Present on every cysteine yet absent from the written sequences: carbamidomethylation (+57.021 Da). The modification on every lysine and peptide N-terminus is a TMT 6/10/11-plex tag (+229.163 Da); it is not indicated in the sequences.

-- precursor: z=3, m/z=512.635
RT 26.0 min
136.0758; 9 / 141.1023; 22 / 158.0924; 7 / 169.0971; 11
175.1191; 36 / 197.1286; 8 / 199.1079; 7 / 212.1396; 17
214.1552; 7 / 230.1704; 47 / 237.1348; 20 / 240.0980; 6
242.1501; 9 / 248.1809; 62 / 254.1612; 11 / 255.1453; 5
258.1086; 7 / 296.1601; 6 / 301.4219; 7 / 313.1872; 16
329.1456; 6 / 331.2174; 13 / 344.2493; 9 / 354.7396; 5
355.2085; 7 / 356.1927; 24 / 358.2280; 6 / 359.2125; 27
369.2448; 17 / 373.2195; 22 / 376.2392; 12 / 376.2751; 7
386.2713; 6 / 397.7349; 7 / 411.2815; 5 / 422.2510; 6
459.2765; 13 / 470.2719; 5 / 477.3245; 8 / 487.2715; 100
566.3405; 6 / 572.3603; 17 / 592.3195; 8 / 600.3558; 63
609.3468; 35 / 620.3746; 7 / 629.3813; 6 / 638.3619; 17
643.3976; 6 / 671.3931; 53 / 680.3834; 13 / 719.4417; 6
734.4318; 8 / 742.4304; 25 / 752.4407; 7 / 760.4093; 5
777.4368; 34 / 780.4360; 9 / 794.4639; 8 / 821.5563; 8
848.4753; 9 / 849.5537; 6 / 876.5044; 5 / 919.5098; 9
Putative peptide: EQLAAPAPRPTR (prob. 0.99)
Modified residues: only the fixed ones
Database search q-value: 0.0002
From protein: Arf-GAP with GTPase, ANK repeat and PH domain-containing protein 1 (Agap1, E9Q3K3)
Residues: 39-50
Protein's organism: Mus musculus
Neutral mass: 1534.883 Da
Order not shown by the fragments: P6-R9, P10-T11
Matched peaks: 141.1023 internal AP-28, 158.0924 y1-17, 169.0971 internal AP, 175.1191 y1, 199.1079 internal PT, 214.1552 internal QL-28, 230.1704 tag ion, 242.1501 internal QL, 254.1612 internal PR, 313.1872 internal QLA, 331.2174 a1, 355.2085 y3-18, 356.1927 y3-17, 359.2125 b1, 373.2195 y3, 397.7349 y7^2, 422.2510 internal PAPR, 459.2765 a2, 487.2715 b2, 572.3603 a3, 600.3558 b3, 609.3468 y5-17, 643.3976 a4, 671.3931 b4, 680.3834 y6-17, 742.4304 b5, 777.4368 y7-17, 794.4639 y7, 848.4753 y8-17, 919.5098 y9-17

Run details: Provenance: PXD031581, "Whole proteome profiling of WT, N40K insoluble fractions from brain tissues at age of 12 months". The specimen is from Mus musculus. Sample details: run type: fraction series; material: hippocampus; time: 12 months of age; extract: RIPA-insoluble fraction (8 M urea, 2% SDS); tmt mix: wild type and N40K transgenic; fraction: 33. Proteins were digested with trypsin. Instrument: Q Exactive HF, HCD.